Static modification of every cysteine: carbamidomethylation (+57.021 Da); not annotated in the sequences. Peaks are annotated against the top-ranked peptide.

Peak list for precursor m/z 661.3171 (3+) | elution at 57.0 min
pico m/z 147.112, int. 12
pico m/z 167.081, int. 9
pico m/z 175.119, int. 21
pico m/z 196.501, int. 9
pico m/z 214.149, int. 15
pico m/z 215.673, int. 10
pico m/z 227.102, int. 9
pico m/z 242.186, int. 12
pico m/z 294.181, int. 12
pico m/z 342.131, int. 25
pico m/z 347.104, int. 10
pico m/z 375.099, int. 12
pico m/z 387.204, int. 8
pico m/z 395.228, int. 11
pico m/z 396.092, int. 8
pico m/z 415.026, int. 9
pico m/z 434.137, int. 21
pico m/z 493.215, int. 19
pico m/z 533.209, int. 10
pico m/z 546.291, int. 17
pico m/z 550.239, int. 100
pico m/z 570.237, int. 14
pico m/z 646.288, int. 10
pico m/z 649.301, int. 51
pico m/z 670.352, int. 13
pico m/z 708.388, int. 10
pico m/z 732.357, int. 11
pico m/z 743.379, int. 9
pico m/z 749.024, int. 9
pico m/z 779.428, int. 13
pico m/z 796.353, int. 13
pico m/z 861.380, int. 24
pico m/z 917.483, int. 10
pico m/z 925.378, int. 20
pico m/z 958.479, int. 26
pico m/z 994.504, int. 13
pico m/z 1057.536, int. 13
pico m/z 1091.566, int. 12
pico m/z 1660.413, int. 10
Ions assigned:
- 175.12: y1 +R
- 493.22: y4 +GCT
- 550.24: y5 +G
- 649.30: y6 +V
- 796.35: y7 +M[Oxidation]
- 925.38: y8 +E
- 242.19: b2 +LK
- 958.48: b8
- 1057.54: b9 +V
- 533.21: y5-NH3
- 861.38: y8-CH4SO
- 227.10: int(PE)
- 570.24: int(PEDID)
Ranked matches:
  LKPEDIDFVEM[Oxidation]VGGCTR: 0.99
Mods: oxidation on M11
Calculated mass: 1980.9285 Da
Bonds covered: 8 of 16
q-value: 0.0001
Source protein: Uncharacterized protein (ASPBRDRAFT_671211, A0A1L9UPN0)
Protein positions: 328-344
Protein's organism: Aspergillus brasiliensis

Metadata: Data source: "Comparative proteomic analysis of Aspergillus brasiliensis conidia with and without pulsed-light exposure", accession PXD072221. The material is from Aspergillus brasiliensis CBS 101740. Conditions of this sample: strain: CBS 101740; material: conidia; treatment: untreated control; dose: 0 J/cm2. Digest: trypsin. Acquisition instrument: Q Exactive HF.